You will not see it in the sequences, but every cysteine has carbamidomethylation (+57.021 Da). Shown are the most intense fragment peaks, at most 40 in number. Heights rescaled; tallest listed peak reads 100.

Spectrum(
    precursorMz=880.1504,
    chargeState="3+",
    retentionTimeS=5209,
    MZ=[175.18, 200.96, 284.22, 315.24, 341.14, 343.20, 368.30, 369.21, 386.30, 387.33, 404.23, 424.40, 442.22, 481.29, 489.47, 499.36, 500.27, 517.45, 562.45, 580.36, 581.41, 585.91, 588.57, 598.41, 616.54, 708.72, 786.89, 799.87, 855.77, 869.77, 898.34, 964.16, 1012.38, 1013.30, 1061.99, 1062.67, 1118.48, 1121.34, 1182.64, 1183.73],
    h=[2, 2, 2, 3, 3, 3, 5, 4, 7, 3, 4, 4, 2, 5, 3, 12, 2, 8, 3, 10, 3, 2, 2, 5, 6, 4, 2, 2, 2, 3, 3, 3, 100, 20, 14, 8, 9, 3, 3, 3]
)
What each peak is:
315.24	b4-H2O
386.30	b5-H2O
387.33	b5-H2O M+1
404.23	b5
489.47	a6
499.36	b6-H2O
500.27	b6-H2O M+1
517.45	b6
580.36	y16 3+
598.41	b7-H2O
616.54	b7
869.77	y16 2+
898.34	y17 2+
1012.38	y19 2+
1061.99	y20 2+
1062.67	b22 2+
1118.48	y21 2+
1182.64	y23 2+
Leading candidate: SSTGALVPMGTLASIRDIAGPQIVQR
Assignment confidence: 90%
Precursor error: +0.8 ppm
Residues whose order the peaks leave open: S1-T3, G4-A5, P8-M9, T11-Q22, I23-R26

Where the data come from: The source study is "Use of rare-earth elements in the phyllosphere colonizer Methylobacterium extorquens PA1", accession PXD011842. Organism(s): Methylorubrum extorquens PA1. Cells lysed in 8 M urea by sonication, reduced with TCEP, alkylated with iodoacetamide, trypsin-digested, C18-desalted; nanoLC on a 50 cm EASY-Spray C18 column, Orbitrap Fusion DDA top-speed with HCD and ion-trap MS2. Recorded for this sample: strain: PA1; material: bacterial cells. Digestion protease: trypsin. For these measurements the instrument was Orbitrap Fusion and fragmentation was done by HCD. Fragments were measured at unit resolution, so match them within 0.5 m/z.